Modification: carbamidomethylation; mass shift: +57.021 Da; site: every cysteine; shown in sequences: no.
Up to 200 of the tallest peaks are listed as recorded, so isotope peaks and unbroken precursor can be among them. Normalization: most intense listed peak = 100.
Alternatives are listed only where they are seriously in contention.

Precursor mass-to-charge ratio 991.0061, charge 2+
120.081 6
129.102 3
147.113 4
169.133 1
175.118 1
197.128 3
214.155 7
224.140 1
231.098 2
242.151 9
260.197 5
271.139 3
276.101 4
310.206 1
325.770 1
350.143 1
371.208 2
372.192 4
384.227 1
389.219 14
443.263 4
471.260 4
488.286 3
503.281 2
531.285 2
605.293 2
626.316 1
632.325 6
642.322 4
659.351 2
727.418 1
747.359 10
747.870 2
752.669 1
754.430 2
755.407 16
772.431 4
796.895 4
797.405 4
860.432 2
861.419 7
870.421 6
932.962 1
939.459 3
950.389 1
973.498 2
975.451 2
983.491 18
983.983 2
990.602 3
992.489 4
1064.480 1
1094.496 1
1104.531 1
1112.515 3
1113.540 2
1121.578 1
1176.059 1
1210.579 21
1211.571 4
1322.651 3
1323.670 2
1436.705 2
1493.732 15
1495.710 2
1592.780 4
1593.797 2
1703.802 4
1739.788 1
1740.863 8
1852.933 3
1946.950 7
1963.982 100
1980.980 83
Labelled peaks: 120.081 imm(F), 129.102 y1-H2O, 147.113 y1, 214.155 a2, 224.140 b2-H2O, 242.151 b2, 260.197 y2, 271.139 VGN internal, 350.143 PHD internal, 371.208 b3-H2O, 372.192 b3-NH3, 384.227 VGNL internal, 389.219 b3, 471.260 b4-NH3, 488.286 b4, 503.281 y4, 605.293 y10++, 632.325 y5, 642.322 b6-NH3, 659.351 b6, 747.359 y6, 754.430 b7-H2O, 755.407 b7-NH3, 772.431 b7, 796.895 b14++, 860.432 y7, 861.419 b15++, 870.421 y15++, 975.451 y8, 1094.496 y9-H2O, 1104.531 b10-NH3, 1112.515 y9, 1121.578 b10, 1322.651 y11, 1436.705 y12, 1493.732 y13, 1592.780 b14, 1703.802 b15-H2O, 1852.933 y16
Possible peptides:
1. QLFVGNLPHDIDENELK: almost certain
Monoisotopic mass: 1979.9953 Da
Matched intensity: 37%
Cleavages seen: 16 of 16
From protein: Ras GTPase-activating protein-binding protein 2 (G3BP2, Q9UN86)
Protein positions: 332-348
Taxon: Homo sapiens
Measured neutral mass: 1979.998 Da
Cleavage: one end was not made by the enzyme
Stretches of unproven order: none

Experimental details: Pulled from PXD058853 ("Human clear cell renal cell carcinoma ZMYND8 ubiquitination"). The biological source of the sample is Homo sapiens. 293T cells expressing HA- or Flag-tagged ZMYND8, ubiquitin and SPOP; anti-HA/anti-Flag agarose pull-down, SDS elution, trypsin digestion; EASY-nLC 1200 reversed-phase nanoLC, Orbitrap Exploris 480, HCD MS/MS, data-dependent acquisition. Experimental condition: strain: HEK293T; material: cell lysate immunoprecipitate; genotype: overexpression of tagged ZMYND8, ubiquitin and SPOP. The digest was prepared with trypsin. The peak lists were processed by MaxQuant, which moves fragments of known charge to their 1+ m/z.